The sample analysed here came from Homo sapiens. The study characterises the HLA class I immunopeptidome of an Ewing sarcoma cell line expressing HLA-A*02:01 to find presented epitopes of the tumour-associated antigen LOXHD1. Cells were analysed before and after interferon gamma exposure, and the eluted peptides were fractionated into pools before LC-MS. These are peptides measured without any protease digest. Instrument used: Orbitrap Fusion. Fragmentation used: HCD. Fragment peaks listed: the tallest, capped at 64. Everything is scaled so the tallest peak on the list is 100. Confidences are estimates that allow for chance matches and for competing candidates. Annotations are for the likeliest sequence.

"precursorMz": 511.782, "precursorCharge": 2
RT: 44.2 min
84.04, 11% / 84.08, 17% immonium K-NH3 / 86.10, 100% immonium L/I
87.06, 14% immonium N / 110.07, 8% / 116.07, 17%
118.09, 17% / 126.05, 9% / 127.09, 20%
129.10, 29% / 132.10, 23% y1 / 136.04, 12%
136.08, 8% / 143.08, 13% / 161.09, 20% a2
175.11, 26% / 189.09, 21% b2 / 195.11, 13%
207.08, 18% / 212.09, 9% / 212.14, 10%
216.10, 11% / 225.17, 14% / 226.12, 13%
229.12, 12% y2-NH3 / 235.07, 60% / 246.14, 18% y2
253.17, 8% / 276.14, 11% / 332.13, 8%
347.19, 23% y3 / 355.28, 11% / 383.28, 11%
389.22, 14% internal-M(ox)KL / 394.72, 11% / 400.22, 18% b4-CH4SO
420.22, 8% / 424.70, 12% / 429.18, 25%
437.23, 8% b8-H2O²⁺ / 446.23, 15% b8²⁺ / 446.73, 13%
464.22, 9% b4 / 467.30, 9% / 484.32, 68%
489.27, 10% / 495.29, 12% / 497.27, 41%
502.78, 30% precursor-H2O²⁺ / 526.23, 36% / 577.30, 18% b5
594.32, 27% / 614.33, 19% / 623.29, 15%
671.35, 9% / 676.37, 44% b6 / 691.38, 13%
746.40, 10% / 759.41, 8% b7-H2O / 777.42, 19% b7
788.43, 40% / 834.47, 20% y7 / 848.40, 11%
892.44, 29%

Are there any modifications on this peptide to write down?
Yes. Present: oxidation on M3.

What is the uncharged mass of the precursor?
The value is 1021.549 Da, the product of (m/z − 1.00728) and 2.

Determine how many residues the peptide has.
9 residues long.

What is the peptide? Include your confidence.
STM(ox)KLVTNL
Est. probability: 99%
Other possibilities: none

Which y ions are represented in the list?
y1, y2, y3 and y7.

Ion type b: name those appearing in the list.
b2, b4, b5, b6, b7 and b8.

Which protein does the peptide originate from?
Inositol 1,4,5-trisphosphate-gated calcium channel ITPR1 (ITPR1, Q14643), residues 2712 to 2720.